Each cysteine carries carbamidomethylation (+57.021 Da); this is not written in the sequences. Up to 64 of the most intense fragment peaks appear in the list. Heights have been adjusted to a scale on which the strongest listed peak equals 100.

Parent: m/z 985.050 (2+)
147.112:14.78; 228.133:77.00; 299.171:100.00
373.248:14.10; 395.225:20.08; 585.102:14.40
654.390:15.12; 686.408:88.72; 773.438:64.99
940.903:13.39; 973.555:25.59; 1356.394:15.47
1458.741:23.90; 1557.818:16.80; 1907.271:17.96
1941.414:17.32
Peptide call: NLALVDELQSLSPITDLK (highly likely)
PTMs: none
Molecular formula: C87H149N21O30
Calculated mass: 1968.0779 Da
Bonds covered: 8 of 17
Taxon: Toxoplasma gondii
Neutral mass: 1968.085 Da
Peak labels:
147.112:14.78 <y1>; 228.133:77.00 <b2>; 299.171:100.00 <b3>
373.248:14.10 <unassigned>; 395.225:20.08 <b4-NH3>; 585.102:14.40 <unassigned>
654.390:15.12 <unassigned>; 686.408:88.72 <y6>; 773.438:64.99 <y7>
940.903:13.39 <unassigned>; 973.555:25.59 <y9>; 1356.394:15.47 <unassigned>
1458.741:23.90 <y13>; 1557.818:16.80 <y14>; 1907.271:17.96 <unassigned>
1941.414:17.32 <unassigned>

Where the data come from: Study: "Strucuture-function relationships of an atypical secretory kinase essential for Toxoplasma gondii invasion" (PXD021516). Species: Toxoplasma gondii GT1. Toxoplasma gondii tachyzoites with the rhoptry kinase RON13 knocked down were compared with parental parasites. RON4 was immunoprecipitated and analysed by mass spectrometry to study the RON complex. The study aims to show how RON13 affects phosphorylation and invasion. RON4 immunoprecipitate run into SDS-PAGE gel, in-gel trypsin digestion, nanoLC (Easy nLC 1000, C18) on Q Exactive Plus Orbitrap. Proteolytic enzyme: trypsin. Spectra were acquired on Q Exactive Plus.